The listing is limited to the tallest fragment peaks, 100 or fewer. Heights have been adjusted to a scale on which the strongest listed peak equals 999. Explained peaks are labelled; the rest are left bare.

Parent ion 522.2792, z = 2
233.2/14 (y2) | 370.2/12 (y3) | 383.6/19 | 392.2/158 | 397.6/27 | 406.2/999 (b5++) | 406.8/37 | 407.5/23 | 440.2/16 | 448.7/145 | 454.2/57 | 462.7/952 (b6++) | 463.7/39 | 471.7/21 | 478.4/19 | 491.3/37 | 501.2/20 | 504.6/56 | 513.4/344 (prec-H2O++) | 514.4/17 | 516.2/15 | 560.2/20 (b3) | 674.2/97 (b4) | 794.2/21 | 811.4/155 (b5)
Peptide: [+229.1629]-C[+57.0215]GLNHIT
Confidence in the match: good, 95%
Molecular formula: C41[13C]4H75N12[15N]O13S
Precursor error: +0.6 ppm
Cleavages seen: 4 of 6
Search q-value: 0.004
Observed mass: 1042.544 Da
Stretches of unproven order: C1-L3

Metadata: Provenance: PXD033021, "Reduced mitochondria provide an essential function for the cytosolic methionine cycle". Sample source (organism): Paratrimastix pyriformis. Digest: trypsin. Spectra were acquired by CID fragmentation; the instrument was Orbitrap Fusion. The fragment scans are low resolution (about ±0.5 m/z).